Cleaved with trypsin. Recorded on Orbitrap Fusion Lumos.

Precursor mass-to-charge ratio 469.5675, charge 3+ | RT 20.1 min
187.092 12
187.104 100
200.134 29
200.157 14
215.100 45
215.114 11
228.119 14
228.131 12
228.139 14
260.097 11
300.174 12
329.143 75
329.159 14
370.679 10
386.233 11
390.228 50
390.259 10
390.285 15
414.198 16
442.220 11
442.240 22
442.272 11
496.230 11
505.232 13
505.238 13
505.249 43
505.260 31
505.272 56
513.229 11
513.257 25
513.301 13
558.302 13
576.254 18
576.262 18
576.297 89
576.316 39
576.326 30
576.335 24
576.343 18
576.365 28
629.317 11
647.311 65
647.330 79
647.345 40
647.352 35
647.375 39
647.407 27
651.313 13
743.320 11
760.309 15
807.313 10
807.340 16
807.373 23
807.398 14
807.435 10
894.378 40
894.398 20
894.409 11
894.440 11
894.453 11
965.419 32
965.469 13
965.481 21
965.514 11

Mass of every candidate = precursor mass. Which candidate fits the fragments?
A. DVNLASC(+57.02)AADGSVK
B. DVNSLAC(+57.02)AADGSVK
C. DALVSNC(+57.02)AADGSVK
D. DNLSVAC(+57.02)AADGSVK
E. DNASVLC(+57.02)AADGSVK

Candidate A, DVNLASC(+57.02)AADGSVK. Count of matched b and y ions: 12 for A, 9 for B, 6 for C, 6 for D and 6 for E.

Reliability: secure, 99%
Fragment annotation:
* 187.104 = a2
* 200.134 = int NL-CO
* 215.100 = b2
* 228.131 = int NL
* 329.143 = b3
* 390.228 = y4
* 442.220 = b4
* 496.230 = b5-NH3
* 505.260 = y5
* 513.257 = b5
* 558.302 = y6-H2O
* 576.297 = y6
* 629.317 = y7-H2O
* 647.330 = y7
* 743.320 = b7-NH3
* 760.309 = b7
* 807.373 = y8
* 894.398 = y9
* 965.419 = y10